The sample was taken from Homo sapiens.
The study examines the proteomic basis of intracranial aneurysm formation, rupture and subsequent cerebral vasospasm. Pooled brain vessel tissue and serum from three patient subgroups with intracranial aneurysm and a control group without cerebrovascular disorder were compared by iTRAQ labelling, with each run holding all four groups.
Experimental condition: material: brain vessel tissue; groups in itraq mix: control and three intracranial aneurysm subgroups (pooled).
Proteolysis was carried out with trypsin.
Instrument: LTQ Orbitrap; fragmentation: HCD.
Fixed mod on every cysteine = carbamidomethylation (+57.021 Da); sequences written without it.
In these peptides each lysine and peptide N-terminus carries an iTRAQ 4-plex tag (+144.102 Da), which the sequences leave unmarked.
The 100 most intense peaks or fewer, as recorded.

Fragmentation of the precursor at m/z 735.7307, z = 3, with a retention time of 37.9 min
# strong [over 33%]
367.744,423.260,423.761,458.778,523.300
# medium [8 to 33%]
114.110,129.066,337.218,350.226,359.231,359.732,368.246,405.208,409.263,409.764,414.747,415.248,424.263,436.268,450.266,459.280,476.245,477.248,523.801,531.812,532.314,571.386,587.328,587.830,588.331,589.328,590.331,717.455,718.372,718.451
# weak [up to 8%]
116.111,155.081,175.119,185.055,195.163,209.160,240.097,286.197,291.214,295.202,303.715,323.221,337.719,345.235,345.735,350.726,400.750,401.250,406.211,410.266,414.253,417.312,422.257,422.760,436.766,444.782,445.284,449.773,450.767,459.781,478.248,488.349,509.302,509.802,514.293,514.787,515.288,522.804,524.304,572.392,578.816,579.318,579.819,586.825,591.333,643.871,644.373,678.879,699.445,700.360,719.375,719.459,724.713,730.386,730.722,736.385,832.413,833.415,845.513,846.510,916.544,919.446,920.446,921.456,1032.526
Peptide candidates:
  KATQQAEQLSNELATER [99%]
Modifications: only the fixed ones | Source protein: Myosin-11 (MYH11, P35749) | Location: 1761-1777 | Measured neutral mass: 2204.170 Da | Stretches of unproven order: T15-E16
Identified fragments: {"423.260": "b5(2+)", "423.761": "b5(2+) M+1", "458.778": "b6(2+)", "523.300": "b7(2+)", "459.280": "b6(2+) M+1", "476.245": "y4", "717.455": "b4", "359.231": "b4(2+)", "523.801": "b7(2+) M+1", "114.110": "reporter", "589.328": "y5", "587.328": "b8(2+)", "587.830": "b8(2+) M+1", "414.747": "b5-NH3(2+)", "359.732": "b4(2+) M+1", "350.226": "b4-H2O(2+)", "571.386": "b3-H2O", "405.208": "y3", "718.372": "y6", "424.263": "b5(2+) M+2", "450.266": "b6-NH3(2+)", "590.331": "y5 M+1", "415.248": "b5-NH3(2+) M+1", "477.248": "y4 M+1", "588.331": "b8(2+) M+2", "845.513": "b5", "459.781": "b6(2+) M+2", "514.787": "b7-NH3(2+)", "919.446": "y8", "175.119": "y1", "524.304": "b7(2+) M+2", "286.197": "b3-H2O(2+)", "414.253": "b5-H2O(2+)", "832.413": "y7", "515.288": "b7-NH3(2+) M+1", "116.111": "reporter", "578.816": "b8-NH3(2+)", "920.446": "y8 M+1", "846.510": "b5 M+1", "417.312": "b1", "719.375": "y6 M+1", "572.392": "b3-H2O M+1", "449.773": "b6-H2O(2+)", "579.318": "b8-NH3(2+) M+1", "350.726": "b4-H2O(2+) M+1", "833.415": "y7 M+1", "488.349": "b2", "406.211": "y3 M+1", "699.445": "b4-H2O", "209.160": "b1(2+)", "514.293": "b7-H2O(2+)", "921.456": "y8 M+2", "700.360": "y6-H2O", "1032.526": "y9", "916.544": "b6", "478.248": "y4 M+2", "295.202": "b3(2+)", "579.819": "b8-NH3(2+) M+2", "644.373": "b9(2+) M+1", "643.871": "b9(2+)", "591.333": "y5 M+2", "678.879": "b10-NH3(2+)", "450.767": "b6-NH3(2+) M+1"}